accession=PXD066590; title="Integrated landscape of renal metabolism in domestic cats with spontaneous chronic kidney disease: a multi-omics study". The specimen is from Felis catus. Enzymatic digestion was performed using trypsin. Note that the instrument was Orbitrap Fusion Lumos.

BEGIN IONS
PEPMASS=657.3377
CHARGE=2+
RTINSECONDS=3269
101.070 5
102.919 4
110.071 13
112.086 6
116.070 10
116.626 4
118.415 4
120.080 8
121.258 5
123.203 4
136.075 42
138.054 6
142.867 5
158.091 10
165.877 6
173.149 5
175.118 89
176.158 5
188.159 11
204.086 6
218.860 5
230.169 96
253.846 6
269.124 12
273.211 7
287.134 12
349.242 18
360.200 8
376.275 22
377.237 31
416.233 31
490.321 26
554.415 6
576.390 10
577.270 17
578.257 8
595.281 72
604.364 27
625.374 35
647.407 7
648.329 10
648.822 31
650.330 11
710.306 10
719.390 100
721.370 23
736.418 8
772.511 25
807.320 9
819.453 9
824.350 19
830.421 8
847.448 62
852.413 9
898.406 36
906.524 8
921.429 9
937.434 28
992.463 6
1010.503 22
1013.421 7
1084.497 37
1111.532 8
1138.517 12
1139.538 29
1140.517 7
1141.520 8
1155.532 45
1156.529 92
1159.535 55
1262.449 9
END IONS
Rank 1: [+229.1629]-FINDQYER
ID confidence: 0.99
Modifications: a TMT 6/10/11-plex tag on the N-terminus; Formula: C56[13C]4H89N14[15N]O18; Bonds covered: 7 of 7; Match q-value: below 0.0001; Protein: Septin-type G domain-containing protein (SEPTIN9, A0ABI8A1R4); Residues: 450-457; Species: Felis catus; Residues whose order the peaks leave open: none
Matched peaks: 175.118: y1, 595.281: y4, 710.306: y5, 824.350: y6, 937.434: y7, 377.237: b1, 490.321: b2, 604.364: b3, 719.390: b4, 847.448: b5, 1010.503: b6, 158.091: y1-NH3, 287.134: y2-NH3, 577.270: y4-H2O, 578.257: y4-NH3, 807.320: y6-NH3, 830.421: b5-NH3, 349.242: a1, 819.453: a5, 648.329: precursor-H2O^2, 648.822: precursor-NH3^2, 101.070: immonium Q, 112.086: immonium R-NH3, 120.080: immonium F, 136.075: immonium Y, 230.169: whole tag